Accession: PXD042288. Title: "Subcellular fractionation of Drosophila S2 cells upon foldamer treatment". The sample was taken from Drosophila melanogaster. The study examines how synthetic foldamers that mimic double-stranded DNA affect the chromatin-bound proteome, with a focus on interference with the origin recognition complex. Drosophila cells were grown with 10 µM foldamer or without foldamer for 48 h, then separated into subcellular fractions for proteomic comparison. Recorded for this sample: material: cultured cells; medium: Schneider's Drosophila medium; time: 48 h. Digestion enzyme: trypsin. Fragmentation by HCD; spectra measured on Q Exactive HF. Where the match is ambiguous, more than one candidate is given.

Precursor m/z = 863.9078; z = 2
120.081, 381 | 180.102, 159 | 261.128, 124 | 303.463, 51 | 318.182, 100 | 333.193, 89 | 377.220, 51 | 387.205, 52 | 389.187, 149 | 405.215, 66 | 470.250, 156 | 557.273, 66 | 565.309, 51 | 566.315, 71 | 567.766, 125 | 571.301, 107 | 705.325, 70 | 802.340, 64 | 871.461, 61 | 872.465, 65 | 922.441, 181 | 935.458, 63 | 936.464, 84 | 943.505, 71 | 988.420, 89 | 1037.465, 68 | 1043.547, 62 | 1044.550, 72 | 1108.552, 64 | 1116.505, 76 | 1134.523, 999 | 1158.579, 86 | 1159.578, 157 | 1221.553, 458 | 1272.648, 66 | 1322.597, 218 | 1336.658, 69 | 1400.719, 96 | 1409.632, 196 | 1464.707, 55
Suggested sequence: LGFSTSPDSTYTHWK (prob. 0.99)
Modifications: none
Error: +0.7 ppm
Matched intensity: 64%
Cleavages seen: 9 of 14
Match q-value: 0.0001
Matched peaks: 333.19 [y2] | 470.25 [y3] | 571.30 [y4] | 922.44 [y7] | 1037.47 [y8] | 1134.52 [y9] | 567.77 [y9^2+] | 1221.55 [y10] | 1322.60 [y11] | 1409.63 [y12] | 705.33 [y12^2+] | 318.18 [b3] | 405.22 [b4] | 1116.51 [y9-H2O] | 387.21 [b4-H2O] | 377.22 [a4] | 120.08 [F immonium]